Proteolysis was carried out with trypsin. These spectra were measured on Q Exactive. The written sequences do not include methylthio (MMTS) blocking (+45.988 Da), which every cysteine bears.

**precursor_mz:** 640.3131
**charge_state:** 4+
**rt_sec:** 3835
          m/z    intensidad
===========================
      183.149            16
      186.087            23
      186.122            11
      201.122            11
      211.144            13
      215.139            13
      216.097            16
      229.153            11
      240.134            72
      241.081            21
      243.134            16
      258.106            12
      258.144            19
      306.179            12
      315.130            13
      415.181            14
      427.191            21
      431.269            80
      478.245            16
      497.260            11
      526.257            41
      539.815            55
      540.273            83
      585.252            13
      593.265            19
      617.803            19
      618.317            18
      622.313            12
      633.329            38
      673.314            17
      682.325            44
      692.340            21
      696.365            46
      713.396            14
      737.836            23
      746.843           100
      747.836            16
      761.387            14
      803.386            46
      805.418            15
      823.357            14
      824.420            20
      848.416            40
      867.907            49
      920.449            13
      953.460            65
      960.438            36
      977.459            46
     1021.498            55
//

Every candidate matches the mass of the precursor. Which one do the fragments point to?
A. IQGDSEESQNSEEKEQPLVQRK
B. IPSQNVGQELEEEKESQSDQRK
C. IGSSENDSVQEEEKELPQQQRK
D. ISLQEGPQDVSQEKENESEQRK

IPSQNVGQELEEEKESQSDQRK, option B. Tally of matched b and y ions: 1 for A, 16 for B, 2 for C and 2 for D.

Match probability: 95%
Assigned peaks: 431.27 is y3; 633.33 is y5; 761.39 is y6; 848.42 is y7; 977.46 is y8; 617.80 is y10 2+; 682.33 is y11 2+; 746.84 is y12 2+; 803.39 is y13 2+; 867.91 is y14 2+; 960.44 is y16 2+; 211.14 is b2; 540.27 is b5; 696.37 is b7; 824.42 is b8; 953.46 is b9; 673.31 is y11-H2O 2+; 737.84 is y12-H2O 2+; 622.31 is b6-NH3; 183.15 is a2; 186.09 is internal-GQ; 215.14 is internal-EL-CO; 216.10 is internal-SQ; 240.13 is internal-EK-H2O; 243.13 is internal-EL; 258.11 is internal-QE; 258.14 is internal-EK; 315.13 is internal-GQE; 427.19 is internal-PSQN; 526.26 is internal-PSQNV